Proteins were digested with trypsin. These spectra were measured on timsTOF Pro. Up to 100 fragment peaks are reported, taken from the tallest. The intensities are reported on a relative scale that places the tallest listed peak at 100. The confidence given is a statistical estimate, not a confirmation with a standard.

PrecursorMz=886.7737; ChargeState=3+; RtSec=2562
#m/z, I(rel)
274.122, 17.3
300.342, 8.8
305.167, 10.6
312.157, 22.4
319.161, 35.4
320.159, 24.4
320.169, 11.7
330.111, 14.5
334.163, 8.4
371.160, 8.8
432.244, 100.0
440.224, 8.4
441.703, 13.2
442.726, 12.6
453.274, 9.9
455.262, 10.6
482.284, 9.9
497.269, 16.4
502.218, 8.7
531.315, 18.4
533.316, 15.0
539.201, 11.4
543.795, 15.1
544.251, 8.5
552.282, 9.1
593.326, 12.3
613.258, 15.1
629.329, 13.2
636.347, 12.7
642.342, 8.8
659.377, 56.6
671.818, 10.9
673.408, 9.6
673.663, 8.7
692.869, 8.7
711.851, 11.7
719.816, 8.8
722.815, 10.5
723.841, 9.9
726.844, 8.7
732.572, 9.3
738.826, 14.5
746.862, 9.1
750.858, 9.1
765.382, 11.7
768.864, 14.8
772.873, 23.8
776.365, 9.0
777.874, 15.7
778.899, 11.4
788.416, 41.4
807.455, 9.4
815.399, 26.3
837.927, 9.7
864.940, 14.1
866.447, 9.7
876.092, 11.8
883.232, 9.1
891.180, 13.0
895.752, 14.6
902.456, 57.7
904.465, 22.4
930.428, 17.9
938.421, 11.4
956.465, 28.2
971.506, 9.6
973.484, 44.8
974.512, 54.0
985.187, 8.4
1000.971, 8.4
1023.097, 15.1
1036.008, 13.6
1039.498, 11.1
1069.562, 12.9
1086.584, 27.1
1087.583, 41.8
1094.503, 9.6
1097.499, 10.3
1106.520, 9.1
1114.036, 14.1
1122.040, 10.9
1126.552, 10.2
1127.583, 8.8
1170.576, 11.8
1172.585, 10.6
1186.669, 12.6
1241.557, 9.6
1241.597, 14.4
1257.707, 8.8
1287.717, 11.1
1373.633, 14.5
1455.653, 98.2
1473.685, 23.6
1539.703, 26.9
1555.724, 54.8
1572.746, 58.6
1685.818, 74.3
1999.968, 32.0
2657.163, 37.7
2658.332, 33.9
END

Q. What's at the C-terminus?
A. K = lysine.

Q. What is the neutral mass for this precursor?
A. The expression (m/z − 1.00728) × 3 evaluates to 2657.299 Da.

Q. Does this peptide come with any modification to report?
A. None to report.

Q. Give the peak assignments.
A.
- y3 +DGK, 319.161
- y4 +I, 432.244
- y5 +V, 531.315
- y6 +Q, 659.377
- y7 +E, 788.416
- y8 +N, 902.456
- y9 +A, 973.484
- y10 +L, 1086.584
- y10^2, 543.795
- y11^2 +V, 593.326
- y16^2, 864.940
- y20^2, 1122.040
- b6, 629.329
- b7 +W, 815.399
- b8 +D, 930.428
- b10 +PV, 1126.552
- b11 +D, 1241.597
- b13 +MT, 1473.685
- b14 +V, 1572.746
- b15 +L, 1685.818
- b18 +ANE, 1999.968
- b20^2 +QV, 1114.036
- b21^2 +I, 1170.576
- y6-NH3, 642.342
- y8-H2O^2, 442.726
- y9-NH3, 956.465
- y10-NH3, 1069.562
- b3-NH3, 312.157
- b5-H2O, 497.269
- b13-H2O, 1455.653
- b14-NH3, 1555.724
- b14-H2O^2, 777.874

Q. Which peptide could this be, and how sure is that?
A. KEASVNWDPVDMTVLANEQVIDGK (99%)

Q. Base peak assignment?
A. The ion y4 accounts for m/z 432.244: the last 4 residues (IDGK), charge 1+.